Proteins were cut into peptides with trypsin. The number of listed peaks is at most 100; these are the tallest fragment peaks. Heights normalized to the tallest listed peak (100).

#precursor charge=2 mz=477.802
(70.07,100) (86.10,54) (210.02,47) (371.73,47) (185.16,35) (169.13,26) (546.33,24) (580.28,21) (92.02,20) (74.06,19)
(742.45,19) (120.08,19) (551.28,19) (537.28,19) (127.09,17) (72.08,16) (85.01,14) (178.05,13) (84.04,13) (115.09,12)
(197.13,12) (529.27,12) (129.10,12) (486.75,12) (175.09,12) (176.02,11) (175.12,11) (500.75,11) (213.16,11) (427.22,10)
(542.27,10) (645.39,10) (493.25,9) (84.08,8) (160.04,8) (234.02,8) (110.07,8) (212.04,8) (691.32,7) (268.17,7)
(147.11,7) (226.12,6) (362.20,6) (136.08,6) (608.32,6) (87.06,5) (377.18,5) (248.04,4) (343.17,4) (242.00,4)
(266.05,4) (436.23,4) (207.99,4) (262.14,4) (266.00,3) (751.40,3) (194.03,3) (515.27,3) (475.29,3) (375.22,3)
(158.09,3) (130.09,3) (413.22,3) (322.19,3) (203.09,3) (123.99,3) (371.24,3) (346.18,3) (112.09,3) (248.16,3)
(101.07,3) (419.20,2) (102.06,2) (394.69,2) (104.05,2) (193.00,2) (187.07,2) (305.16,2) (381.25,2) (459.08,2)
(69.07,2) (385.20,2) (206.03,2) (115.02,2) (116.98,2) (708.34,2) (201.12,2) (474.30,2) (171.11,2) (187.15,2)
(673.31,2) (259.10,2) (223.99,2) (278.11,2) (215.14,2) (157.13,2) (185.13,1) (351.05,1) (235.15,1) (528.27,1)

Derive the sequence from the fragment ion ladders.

Precursor (2+) at m/z 477.802: neutral mass 953.589 Da.

In the y series, reading runs from the C-terminus and begins at water plus a proton (19.018):
y1 147.11: +128.09 = K
y2 248.16: +101.05 = T
y3 362.20: +114.04 = N
y4 475.29: +113.09 = L/I
y5 546.33: +71.04 = A
y6 645.39: +99.06 = V
y7 742.45: +97.06 = P
The last y ion falls 212.15 short of MH+, which corresponds to a gap that could be L/I + V

What the steps support is [212.15]PVALNTK; they leave the rest open. L = Leu or Ile.

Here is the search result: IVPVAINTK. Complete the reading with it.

Gap 212.15 -> IV (212.152)
The peptide's calculated mass is 953.591 Da.

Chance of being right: 99%
Peaks accounted for: Imm-P = 70.07, Imm-V = 72.08, Imm-T = 74.06, Imm-K-17 = 84.08, Imm-L/I = 86.10, Imm-N = 87.06, y(1)-18 = 129.10, y(1)-17 = 130.09, y(1) = 147.11, a(2) = 185.16, b(2) = 213.16, y(2) = 248.16, internal-PVA = 268.17, y(3) = 362.20, y(7)(2+) = 371.73, internal-PVAI = 381.25, y(4) = 475.29, y(5) = 546.33, y(6) = 645.39, y(7) = 742.45